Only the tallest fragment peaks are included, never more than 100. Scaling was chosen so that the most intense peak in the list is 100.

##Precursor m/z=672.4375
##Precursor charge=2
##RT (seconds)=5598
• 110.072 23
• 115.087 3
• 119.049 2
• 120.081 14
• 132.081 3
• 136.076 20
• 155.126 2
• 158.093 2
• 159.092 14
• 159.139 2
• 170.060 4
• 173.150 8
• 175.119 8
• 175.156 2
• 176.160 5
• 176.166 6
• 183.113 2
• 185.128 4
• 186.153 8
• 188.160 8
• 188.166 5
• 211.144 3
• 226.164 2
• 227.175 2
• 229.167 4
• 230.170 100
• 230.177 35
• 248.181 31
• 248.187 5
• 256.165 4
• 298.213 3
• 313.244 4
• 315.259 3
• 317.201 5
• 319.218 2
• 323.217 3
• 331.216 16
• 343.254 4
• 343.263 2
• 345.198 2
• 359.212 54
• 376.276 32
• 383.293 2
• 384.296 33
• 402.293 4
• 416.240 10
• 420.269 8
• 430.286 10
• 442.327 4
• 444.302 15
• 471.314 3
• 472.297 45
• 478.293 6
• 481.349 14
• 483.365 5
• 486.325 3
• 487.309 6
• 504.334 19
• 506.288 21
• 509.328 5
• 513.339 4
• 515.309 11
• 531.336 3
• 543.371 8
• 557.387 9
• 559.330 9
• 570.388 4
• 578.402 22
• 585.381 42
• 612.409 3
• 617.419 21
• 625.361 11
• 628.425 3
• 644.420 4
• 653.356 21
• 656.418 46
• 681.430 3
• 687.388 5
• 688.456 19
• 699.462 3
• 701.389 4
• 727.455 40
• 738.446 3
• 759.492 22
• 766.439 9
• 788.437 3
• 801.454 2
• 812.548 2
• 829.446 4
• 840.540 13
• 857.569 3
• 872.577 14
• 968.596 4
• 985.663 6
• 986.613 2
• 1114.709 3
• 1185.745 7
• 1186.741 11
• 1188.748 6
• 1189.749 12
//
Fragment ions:
| m/z | ion |
|---|---|
| 230.170 | intact tag |
| 256.165 | internal LAA |
| 298.213 | internal LLA |
| 331.216 | a1 |
| 359.212 | b1 |
| 376.276 | y1 |
| 444.302 | a2 |
| 472.297 | b2 |
| 486.325 | y2-H2O |
| 487.309 | y2-NH3 |
| 504.334 | y2 |
| 557.387 | a3 |
| 585.381 | b3 |
| 617.419 | y3 |
| 628.425 | a4 |
| 656.418 | b4 |
| 688.456 | y4 |
| 699.462 | a5 |
| 727.455 | b5 |
| 759.492 | y5 |
| 812.548 | a6 |
| 840.540 | b6 |
| 872.577 | y6 |
| 968.596 | b7 |
| 985.663 | y7 |
Ranked matches:
1) (tmt)-ELLAALQK(tmt), probability 0.99
Elemental formula: C56[13C]8H112N12[15N]2O16 | Precursor mass error: +1.1 ppm | Share of listed intensity explained: 49% | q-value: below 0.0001 | Species: Homo sapiens | Order not fixed by the main ion series: none

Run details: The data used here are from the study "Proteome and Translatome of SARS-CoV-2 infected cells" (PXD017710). Taxon: Homo sapiens. Sample details: run type: fraction series; material: cells; fraction: 6. Protein digestion was performed with trypsin. Mass spectrometer: Q Exactive HF. Fragmentation method: HCD.